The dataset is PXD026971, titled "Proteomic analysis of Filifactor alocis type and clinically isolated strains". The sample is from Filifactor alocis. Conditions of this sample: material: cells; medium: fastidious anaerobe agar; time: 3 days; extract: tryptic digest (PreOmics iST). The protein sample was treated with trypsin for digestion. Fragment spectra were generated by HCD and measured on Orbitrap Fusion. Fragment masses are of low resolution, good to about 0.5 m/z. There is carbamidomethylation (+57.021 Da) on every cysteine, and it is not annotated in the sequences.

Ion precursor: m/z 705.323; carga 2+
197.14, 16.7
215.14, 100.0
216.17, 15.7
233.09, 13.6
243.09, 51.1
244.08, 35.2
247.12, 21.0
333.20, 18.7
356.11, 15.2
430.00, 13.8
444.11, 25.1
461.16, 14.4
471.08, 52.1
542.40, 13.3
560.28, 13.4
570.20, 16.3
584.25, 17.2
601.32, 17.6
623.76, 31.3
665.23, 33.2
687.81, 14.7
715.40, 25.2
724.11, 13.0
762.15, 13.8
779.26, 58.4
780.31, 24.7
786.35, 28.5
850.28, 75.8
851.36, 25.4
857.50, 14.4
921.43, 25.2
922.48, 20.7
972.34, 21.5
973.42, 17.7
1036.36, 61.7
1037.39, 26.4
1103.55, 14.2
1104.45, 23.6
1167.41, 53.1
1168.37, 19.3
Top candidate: EIMDAANGM(+15.99)GASVK - 99%
Modified residues: oxidation on M9
Calculated mass: 1408.6327 Da
Share of listed intensity explained: 64%
Backbone bonds with an ion: 6 of 13
Protein: Small ribosomal subunit protein uS7 (rpsG, D6GR11)
Residues: 123-136
Organism: Filifactor alocis
Neutral mass: 1408.631 Da
Stretches of unproven order: E1-I2, G8-K14
Fragment matches:
mz,ion
215.14,a2
243.09,b2
333.20,y3 or y7++
356.11,b3-H2O
444.11,y5-NH3
461.16,y5 or a4
471.08,b4-H2O
560.28,b5
584.25,y12++
665.23,y7
779.26,y8
780.31,y8 M+1
850.28,y9
851.36,y9 M+1
921.43,y10
1036.36,y11
1037.39,y11 M+1
1167.41,y12
1168.37,y12 M+1